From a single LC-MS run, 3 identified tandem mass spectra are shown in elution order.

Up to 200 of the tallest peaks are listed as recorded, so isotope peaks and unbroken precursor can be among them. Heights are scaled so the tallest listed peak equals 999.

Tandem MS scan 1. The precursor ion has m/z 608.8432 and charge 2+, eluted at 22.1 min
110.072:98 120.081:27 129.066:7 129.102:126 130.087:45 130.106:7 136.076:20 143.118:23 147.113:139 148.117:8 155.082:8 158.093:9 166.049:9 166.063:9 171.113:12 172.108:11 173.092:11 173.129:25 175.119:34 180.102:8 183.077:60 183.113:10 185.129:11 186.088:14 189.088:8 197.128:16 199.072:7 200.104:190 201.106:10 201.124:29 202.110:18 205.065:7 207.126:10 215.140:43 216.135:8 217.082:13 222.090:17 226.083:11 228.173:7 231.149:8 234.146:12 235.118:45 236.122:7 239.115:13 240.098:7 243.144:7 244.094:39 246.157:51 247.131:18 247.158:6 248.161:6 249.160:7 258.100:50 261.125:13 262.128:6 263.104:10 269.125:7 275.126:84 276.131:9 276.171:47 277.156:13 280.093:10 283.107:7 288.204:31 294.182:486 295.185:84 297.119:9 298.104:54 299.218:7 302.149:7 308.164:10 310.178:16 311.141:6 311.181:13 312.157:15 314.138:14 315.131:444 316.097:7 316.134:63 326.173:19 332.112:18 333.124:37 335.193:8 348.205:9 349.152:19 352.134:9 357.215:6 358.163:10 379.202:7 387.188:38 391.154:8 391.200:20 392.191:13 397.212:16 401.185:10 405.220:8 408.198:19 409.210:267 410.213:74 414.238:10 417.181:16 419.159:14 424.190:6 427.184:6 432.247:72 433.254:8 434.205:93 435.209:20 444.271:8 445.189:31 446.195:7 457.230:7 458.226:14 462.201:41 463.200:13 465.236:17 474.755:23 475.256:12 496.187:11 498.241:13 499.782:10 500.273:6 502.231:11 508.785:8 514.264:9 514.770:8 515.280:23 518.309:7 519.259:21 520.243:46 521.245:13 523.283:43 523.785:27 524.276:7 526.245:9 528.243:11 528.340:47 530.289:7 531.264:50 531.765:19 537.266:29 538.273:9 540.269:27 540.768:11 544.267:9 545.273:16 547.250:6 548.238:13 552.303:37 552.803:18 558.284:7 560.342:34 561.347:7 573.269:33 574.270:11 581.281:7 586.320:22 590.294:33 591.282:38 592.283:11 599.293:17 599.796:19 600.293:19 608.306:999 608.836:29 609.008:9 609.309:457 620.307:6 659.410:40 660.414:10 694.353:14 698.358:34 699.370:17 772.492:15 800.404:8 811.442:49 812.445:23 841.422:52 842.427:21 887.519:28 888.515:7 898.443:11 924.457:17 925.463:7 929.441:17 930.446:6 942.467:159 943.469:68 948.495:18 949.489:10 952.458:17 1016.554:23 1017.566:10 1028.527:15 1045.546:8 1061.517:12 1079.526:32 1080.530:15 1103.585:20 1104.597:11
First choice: LSEDIVKPTSK
Certainty: high
Formula: C53H93N13O19
Protein: Gp150, isoform D (Gp150, Q8MLT4)
Protein positions: 1044-1054
Observed mass: 1215.672 Da
Marked peaks: 129.102 y(1)-H2O; 130.087 y(1)-NH3; 130.106 y(1)-H2O iso1; 147.113 y(1); 148.117 y(1) iso1; 173.129 a(2); 183.113 b(2)-H2O; 201.124 b(2); 216.135 y(2)-H2O; 234.146 y(2); 312.157 b(3)-H2O; 335.193 y(3); 414.238 y(4)-H2O; 427.184 b(4)-H2O; 432.247 y(4); 433.254 y(4) iso1; 444.271 y(8)^2; 445.189 b(4); 446.195 b(4) iso1; 499.782 y(9)-H2O^2; 500.273 y(9)-NH3^2; 508.785 y(9)^2; 540.269 b(5)-H2O; 552.303 y(10)^2; 552.803 y(10)^2 iso1; 558.284 b(5); 560.342 y(5); 561.347 y(5) iso1; 659.410 y(6); 660.414 y(6) iso1; 772.492 y(7); 887.519 y(8); 888.515 y(8) iso1; 1016.554 y(9); 1017.566 y(9) iso1; 1103.585 y(10); 1104.597 y(10) iso1

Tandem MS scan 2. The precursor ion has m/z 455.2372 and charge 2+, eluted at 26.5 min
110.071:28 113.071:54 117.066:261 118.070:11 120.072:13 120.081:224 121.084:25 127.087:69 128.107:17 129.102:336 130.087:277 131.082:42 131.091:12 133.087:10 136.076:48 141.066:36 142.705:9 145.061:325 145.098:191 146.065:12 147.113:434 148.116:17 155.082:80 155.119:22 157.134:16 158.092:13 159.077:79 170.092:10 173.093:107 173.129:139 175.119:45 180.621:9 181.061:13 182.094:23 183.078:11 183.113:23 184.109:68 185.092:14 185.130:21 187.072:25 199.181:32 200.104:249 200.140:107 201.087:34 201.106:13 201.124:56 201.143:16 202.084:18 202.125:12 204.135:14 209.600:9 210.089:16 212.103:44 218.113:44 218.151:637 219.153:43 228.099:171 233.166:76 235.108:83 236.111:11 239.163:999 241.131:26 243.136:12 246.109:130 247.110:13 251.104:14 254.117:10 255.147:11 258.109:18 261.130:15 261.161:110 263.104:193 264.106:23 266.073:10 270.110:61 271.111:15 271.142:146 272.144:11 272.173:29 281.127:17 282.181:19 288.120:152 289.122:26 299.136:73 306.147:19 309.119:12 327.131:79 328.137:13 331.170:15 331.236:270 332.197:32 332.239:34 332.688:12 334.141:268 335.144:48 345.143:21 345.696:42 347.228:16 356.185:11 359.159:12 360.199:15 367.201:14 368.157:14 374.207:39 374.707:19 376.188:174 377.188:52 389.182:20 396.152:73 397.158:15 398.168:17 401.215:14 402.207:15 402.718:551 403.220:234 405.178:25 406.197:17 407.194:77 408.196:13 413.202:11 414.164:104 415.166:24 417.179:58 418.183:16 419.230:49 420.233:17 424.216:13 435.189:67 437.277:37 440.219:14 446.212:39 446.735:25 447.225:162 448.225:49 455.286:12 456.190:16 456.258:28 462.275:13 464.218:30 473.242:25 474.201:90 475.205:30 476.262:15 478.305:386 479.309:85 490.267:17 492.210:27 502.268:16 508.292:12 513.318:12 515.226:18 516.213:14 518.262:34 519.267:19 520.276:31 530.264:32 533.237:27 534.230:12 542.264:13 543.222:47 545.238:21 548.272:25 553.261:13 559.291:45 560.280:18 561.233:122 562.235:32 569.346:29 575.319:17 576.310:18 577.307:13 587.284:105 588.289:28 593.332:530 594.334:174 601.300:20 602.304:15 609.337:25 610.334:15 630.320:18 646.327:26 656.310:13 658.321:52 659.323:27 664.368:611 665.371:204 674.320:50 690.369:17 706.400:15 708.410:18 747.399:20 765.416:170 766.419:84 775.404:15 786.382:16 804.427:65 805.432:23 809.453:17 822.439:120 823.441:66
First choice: SGTADFLAK
Certainty: very high
Formula: C40H64N10O14
Observed mass: 908.460 Da
Marked peaks: 117.066 a(2); 118.070 a(2) iso1; 120.081 immonium F; 121.084 immonium F iso1; 129.102 y(1)-H2O; 130.087 y(1)-NH3; 131.082 int. GT-CO; 131.091 y(1)-NH3 iso1; 141.066 int. GT-H2O; 145.061 b(2); 145.098 int. TA-CO; 146.065 b(2) iso1; 147.113 y(1); 148.116 y(1) iso1; 155.082 int. TA-H2O; 157.134 int. LA-CO; 159.077 int. GT; 173.093 int. TA; 185.130 int. LA; 187.072 int. AD; 200.140 y(2)-H2O; 201.124 y(2)-NH3; 202.125 y(2)-NH3 iso1; 218.113 a(3); 218.151 y(2); 219.153 y(2) iso1; 228.099 b(3)-H2O; 233.166 int. FL-CO; 235.108 int. DF-CO; 236.111 int. DF-CO iso1; 246.109 b(3); 247.110 b(3) iso1; 261.161 int. FL; 263.104 int. DF; 264.106 int. DF iso1; 270.110 int. TAD-H2O; 271.111 int. TAD-H2O iso1; 288.120 int. TAD; 289.122 int. TAD iso1; 299.136 b(4)-H2O; 331.236 y(3); 332.197 int. FLA; 332.239 y(3) iso1; 332.688 y(6)^2; 334.141 int. ADF; 335.144 int. ADF iso1; 345.143 int. GTAD; 374.207 y(7)-H2O^2; 374.707 y(7)-H2O^2 iso1; 376.188 int. DFL; 377.188 int. DFL iso1; 402.718 y(8)-H2O^2; 403.220 y(8)-H2O^2 iso1; 414.164 b(5)-H2O; 415.166 b(5)-H2O iso1; 435.189 int. TADF; 447.225 int. ADFL; 448.225 int. ADFL iso1; 478.305 y(4); 479.309 y(4) iso1; 561.233 b(6)-H2O; 562.235 b(6)-H2O iso1; 575.319 y(5)-H2O; 576.310 y(5)-NH3; 593.332 y(5); 594.334 y(5) iso1; 664.368 y(6); 665.371 y(6) iso1; 674.320 b(7)-H2O; 747.399 y(7)-H2O; 765.416 y(7); 766.419 y(7) iso1; 804.427 y(8)-H2O; 805.432 y(8)-H2O iso1; 822.439 y(8); 823.441 y(8) iso1

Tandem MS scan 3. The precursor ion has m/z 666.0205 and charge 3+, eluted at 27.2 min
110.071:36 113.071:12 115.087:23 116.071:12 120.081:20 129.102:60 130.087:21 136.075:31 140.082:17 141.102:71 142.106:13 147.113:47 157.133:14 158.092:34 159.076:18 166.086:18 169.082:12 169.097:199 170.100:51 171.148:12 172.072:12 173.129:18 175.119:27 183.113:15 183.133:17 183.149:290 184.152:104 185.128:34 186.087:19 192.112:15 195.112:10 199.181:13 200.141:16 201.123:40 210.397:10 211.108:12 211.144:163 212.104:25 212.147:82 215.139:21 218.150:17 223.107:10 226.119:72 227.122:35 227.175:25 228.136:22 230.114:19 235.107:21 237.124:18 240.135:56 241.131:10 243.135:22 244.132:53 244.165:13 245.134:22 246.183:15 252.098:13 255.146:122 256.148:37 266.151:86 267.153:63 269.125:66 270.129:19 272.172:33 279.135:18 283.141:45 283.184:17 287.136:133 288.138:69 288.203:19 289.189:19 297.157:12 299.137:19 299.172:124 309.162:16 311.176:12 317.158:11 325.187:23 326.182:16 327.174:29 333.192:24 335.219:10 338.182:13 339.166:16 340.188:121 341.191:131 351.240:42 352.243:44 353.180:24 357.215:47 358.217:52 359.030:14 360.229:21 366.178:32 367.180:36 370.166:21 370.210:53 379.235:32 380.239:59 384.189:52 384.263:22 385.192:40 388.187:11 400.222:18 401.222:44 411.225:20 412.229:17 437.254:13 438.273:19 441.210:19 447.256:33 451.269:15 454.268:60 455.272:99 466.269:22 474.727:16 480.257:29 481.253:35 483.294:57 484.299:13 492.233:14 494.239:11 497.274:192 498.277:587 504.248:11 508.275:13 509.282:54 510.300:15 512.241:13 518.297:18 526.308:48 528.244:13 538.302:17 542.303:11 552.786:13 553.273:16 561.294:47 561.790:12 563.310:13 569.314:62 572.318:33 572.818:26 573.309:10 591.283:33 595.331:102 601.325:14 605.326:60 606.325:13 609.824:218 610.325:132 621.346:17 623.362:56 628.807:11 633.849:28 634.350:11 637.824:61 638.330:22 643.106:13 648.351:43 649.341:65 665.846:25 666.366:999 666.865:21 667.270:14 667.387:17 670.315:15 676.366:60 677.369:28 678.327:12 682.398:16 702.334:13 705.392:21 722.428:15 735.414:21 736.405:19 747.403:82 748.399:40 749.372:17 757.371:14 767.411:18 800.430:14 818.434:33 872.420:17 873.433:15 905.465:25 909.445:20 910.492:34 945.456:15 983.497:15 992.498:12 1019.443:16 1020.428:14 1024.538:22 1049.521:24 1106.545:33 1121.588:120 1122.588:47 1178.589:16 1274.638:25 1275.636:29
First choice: IANLAPAAPAGGSSAAASASAAAK
Certainty: high
Formula: C84H142N26O30
Observed mass: 1995.040 Da
Marked peaks: 129.102 y(1)-H2O; 130.087 y(1)-NH3; 147.113 y(1); 157.133 a(2); 185.128 b(2); 200.141 y(2)-H2O; 201.123 y(2)-NH3; 218.150 y(2); 289.189 y(3); 299.172 b(3); 360.229 y(4); 447.256 y(5); 466.269 b(5)-NH3; 483.294 b(5); 484.299 b(5) iso1; 518.297 y(6); 605.326 y(7); 606.325 y(7) iso1; 628.807 y(16)-H2O^2; 637.824 y(16)^2; 638.330 y(16)^2 iso1; 676.366 y(8); 677.369 y(8) iso1; 705.392 b(8)-NH3; 722.428 b(8); 747.403 y(9); 748.399 y(9) iso1; 800.430 y(10)-H2O; 818.434 y(10); 905.465 y(11); 992.498 y(12); 1049.521 y(13); 1106.545 y(14); 1274.638 y(16); 1275.636 y(16) iso1

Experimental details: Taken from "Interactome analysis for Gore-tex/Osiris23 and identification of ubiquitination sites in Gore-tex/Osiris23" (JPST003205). Sample source (organism): Drosophila melanogaster. S2 cells transfected with HA- or Flag-tagged Gox; RIPA lysis; immunoprecipitation with antibody magnetic beads; digestion; nanoLC C18 with LTQ-Orbitrap Velos Pro (CID, experiment 1) or Orbitrap Eclipse with Aurora column (HCD, experiments 2-3), data-dependent. Sample details: strain: Schneider 2 (S2) cells; material: cultured cells; medium: Sf-900II serum-free medium. The digestion used trypsin.